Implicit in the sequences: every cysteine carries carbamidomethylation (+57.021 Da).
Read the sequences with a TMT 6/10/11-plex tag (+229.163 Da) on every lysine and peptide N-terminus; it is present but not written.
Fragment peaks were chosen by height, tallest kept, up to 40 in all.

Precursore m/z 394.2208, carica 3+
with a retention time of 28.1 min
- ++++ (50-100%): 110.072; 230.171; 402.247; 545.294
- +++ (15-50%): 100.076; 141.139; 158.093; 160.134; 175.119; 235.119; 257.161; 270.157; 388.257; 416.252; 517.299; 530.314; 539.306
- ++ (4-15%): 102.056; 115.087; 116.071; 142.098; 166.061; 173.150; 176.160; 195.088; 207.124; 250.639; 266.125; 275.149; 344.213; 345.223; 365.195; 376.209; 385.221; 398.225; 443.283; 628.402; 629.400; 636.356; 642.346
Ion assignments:
imm. H 110.072
y4 402.247
tag ion 230.171
b2 545.294
y1 175.119
b1 416.252
y5 539.306
a2 517.299
y5^2 270.157
a1 388.257
y2-NH3 257.161
y1-NH3 158.093
internal PH 235.119
internal HG 195.088
b3 642.346
internal HGA 266.125
y6 636.356
y4-NH3 385.221
internal HGAV 365.195
y3 345.223
imm. E 102.056
internal PH-CO 207.124
Best hit: WEPHGAVR (prob. 99%)
Error: +4.6 ppm
Backbone bonds with an ion: 6 of 7
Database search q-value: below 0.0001
Source protein: Laforin (Epm2a, Q9WUA5)
Protein positions: 32-39

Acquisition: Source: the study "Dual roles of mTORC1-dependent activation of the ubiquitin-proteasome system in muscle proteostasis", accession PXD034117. Biological source: Mus musculus. Sample details: material: skeletal muscle. Protease: trypsin. Measured on Q Exactive HF.